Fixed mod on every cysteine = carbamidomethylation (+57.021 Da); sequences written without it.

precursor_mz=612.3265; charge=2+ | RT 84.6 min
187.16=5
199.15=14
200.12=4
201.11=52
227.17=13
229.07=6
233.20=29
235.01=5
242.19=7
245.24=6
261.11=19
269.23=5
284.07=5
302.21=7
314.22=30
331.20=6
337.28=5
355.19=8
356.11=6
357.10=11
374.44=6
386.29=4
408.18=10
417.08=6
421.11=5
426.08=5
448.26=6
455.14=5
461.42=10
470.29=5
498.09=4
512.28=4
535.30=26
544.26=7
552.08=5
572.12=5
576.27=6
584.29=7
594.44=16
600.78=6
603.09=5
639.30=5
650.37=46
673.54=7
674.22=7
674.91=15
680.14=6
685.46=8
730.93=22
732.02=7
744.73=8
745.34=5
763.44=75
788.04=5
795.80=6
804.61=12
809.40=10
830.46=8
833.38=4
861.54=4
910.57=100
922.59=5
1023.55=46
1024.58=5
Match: SLLFLDSCLR, almost certain
Modifications: only the fixed ones
Chemical formula: C54H90N14O16S
Monoisotopic mass: 1222.6380 Da
Precursor error: +0.4 ppm
Matched intensity: 50%
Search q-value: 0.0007
Source protein: Queuine tRNA-ribosyltransferase accessory subunit 2 (Qtrt2, B8ZXI1)
Location: 167-176
Order taken from the database: S1-L2, C8-R10
Explained peaks:
- 910.57: y7
- 763.44: y6
- 201.11: b2
- 1023.55: y8
- 650.37: y5
- 314.22: b3
- 535.30: y4
- 461.42: b4
- 448.26: y3
- 745.34: y6-H2O
- 1024.58: y8 iso1
- 512.28: y8(2+)

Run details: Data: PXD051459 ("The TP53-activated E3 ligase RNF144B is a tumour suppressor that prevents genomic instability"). This one is from Mus musculus. Sample conditions: material: oncogene-expressing (E1A, HRas G12V) mouse embryonic fibroblasts; genotype: control shRNA (Renilla); medium: DMEM with 10% FBS. Protease for the digest: trypsin. Spectra were recorded on Orbitrap Eclipse using HCD fragmentation. Expect fragment mass errors of up to 0.5 m/z.